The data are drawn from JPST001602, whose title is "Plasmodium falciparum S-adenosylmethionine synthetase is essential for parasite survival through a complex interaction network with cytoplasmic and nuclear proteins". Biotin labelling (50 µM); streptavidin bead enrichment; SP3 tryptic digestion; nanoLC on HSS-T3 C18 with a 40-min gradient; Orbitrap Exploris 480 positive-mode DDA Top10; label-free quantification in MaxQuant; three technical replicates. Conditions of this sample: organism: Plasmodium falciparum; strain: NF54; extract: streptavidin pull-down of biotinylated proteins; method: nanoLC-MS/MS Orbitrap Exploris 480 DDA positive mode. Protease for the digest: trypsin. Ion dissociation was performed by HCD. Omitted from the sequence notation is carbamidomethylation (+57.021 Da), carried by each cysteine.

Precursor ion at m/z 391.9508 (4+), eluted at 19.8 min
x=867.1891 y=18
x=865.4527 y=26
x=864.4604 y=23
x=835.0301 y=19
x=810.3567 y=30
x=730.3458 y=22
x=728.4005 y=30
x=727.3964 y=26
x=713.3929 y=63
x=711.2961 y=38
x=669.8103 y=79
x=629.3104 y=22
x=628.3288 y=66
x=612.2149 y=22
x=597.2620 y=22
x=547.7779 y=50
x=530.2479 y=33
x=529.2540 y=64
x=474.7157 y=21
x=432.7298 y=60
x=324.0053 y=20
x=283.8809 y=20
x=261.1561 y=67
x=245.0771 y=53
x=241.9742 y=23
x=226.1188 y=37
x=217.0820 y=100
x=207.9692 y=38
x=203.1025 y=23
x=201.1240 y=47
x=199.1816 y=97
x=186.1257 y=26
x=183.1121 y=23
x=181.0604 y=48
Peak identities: 261.1561 -> y(2) +NK | 529.2540 -> y(4) +HM | 628.3288 -> y(5) +V | 727.3964 -> y(6) +V | 864.4604 -> y(7) +H | 432.7298 -> y(7) 2+ | 547.7779 -> y(9) 2+ +TE | 669.8103 -> y(11) 2+ +DE | 199.1816 -> a(2)
Likeliest peptide: IIDETEHVVHMNK [99%]
Modified residues: none; Formula: C67H109N19O22S; Monoisotopic mass: 1563.7715 Da; Mass error: +1.6 ppm; Matched intensity: 39%; Bond coverage: 7 of 12; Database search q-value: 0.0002; Precursor neutral mass: 1563.774 Da